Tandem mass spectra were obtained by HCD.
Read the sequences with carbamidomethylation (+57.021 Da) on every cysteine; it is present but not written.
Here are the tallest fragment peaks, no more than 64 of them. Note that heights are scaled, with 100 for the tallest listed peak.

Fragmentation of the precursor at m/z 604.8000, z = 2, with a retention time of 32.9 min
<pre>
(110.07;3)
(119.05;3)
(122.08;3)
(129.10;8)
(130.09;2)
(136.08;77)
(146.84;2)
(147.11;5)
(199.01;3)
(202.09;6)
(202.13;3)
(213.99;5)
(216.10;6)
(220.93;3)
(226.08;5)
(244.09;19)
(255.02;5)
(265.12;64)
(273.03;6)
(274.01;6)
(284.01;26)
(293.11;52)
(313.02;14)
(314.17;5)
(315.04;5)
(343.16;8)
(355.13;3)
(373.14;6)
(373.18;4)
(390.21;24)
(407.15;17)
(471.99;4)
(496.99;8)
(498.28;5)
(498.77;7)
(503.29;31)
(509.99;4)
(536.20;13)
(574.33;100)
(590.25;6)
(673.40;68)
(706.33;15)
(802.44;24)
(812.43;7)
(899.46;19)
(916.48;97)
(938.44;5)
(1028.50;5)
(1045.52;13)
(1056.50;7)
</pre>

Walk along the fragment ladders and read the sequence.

The precursor sits at m/z 604.8000 with charge 2+, so the neutral mass is 1207.585 Da.

y ions in order from the C-terminus, measured from water plus a proton (19.018):
y 390.21: +371.19 = a gap, left open
y 503.29: +113.08 = L/I
y 574.33: +71.04 = A
y 673.40: +99.07 = V
y 802.44: +129.04 = E
y 916.48: +114.04 = N
y 1045.52: +129.04 = E
From the last y ion to the whole peptide (MH+): 163.07 = Y

b fragments, read from the N-terminus, starting with one proton (1.007):
b2 293.11: +292.10 = possibly E + Y
b3 407.15: +114.04 = N
b4 536.20: +129.05 = E

These steps get as far as YENEVAL[371.19], leaving the gaps open. Read L as L or I.

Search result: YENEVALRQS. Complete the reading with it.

RQS weighs 371.192, for the gap of 371.19.
Peptide mass: 1207.583 Da (calculated).

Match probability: 99%
Interpreted peaks:
  574.33 y5
  916.48 y8
  136.08 immonium Y
  673.40 y6
  265.12 a2
  293.11 b2
  503.29 y4
  390.21 y3
  802.44 y7
  244.09 int EN
  899.46 y8-NH3
  407.15 b3
  1045.52 y9
  536.20 b4
  343.16 int NEV
  373.14 int ENE
  216.10 y2-H2O
  1028.50 y9-NH3
  226.08 int EN-H2O
  373.18 y3-NH3
  355.13 int ENE-H2O